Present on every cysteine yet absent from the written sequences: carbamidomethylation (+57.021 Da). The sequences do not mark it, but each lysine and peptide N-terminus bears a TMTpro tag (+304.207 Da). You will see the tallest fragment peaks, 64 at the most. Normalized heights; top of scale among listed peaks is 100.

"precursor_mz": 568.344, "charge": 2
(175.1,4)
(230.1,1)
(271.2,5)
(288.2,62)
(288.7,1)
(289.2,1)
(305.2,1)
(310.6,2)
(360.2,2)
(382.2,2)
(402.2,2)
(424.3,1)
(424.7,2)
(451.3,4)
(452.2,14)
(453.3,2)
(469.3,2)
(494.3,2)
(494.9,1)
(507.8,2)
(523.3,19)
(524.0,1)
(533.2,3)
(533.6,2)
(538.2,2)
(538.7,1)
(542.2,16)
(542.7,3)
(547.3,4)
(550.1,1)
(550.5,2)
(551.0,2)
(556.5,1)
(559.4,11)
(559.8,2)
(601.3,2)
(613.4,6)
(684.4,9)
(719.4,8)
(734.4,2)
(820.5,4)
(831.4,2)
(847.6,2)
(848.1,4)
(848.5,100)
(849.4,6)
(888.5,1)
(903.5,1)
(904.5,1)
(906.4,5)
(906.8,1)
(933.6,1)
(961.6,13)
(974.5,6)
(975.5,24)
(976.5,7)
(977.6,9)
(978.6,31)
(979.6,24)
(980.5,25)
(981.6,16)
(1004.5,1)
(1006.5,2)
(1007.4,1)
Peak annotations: y(1) +R 175.1 | y(2) +L 288.2 | y(5) +PVE 613.4 | y(6) +A 684.4 | b(1) +F 452.2 | b(2) +A 523.3 | b(4) +PV 719.4 | b(5) +E 848.5 | b(6) +L 961.6 | y(2)-17 271.2 | a(5) 820.5 | prec-18^2+ 559.4 | b(1) 13C 453.3 | b(5) 13C 849.4
Proposed peptide: FAPVELR
Est. probability: 0.98
Could also be: nothing close
Modified residues: only the fixed ones; Molecular formula: C47[13C]7H87N11[15N]2O13; Protein's organism: Streptomyces formicae; Stretches of unproven order: P3-V4

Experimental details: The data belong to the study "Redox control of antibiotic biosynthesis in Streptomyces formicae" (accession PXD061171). The sample was prepared from Streptomyces formicae. Recorded for this sample: material: whole-cell biomass; medium: SFM agar; time: 5 days growth. The sample was digested using trypsin. Instrument = Orbitrap Eclipse; fragmentation = CID. Expect fragment mass errors of up to 0.5 m/z.